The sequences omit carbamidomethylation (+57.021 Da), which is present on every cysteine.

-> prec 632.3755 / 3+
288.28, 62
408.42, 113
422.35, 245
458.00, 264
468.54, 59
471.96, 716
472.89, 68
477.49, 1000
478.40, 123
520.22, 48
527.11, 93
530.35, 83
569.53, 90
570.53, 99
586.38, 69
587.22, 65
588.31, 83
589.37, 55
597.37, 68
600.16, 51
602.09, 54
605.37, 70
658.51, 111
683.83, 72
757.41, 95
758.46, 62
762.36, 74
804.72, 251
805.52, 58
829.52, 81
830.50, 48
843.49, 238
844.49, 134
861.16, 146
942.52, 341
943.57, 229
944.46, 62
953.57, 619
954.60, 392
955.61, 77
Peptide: ERYPLLAVPVVQELLR
Certainty: 99%
Mods: none
Matched intensity: 72%
Backbone bonds with an ion: 8 of 15
Observed mass: 1894.105 Da
Order taken from the database: E1-A7, E13-L14
Fragment annotation: [(288.28, "y2"), (422.35, "b7 2+"), (471.96, "b8 2+"), (477.49, "y8 2+"), (520.22, "b9 2+"), (527.11, "y9 2+"), (530.35, "y4"), (658.51, "y5"), (757.41, "y6"), (804.72, "b14 2+"), (843.49, "b7"), (844.49, "b7 13C"), (861.16, "b15 2+"), (942.52, "b8"), (943.57, "b8 13C"), (953.57, "y8"), (954.60, "y8 13C")]

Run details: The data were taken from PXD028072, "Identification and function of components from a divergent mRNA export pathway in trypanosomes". Sample source (organism): Trypanosoma cruzi Dm28c. Recorded for this sample: strain: Dm28c; treatment: pull-down bait TcSub2. Protein cleavage by trypsin. Measurements were performed with LTQ Orbitrap XL ETD as the instrument. MS2 resolution: low (0.5 m/z tolerance).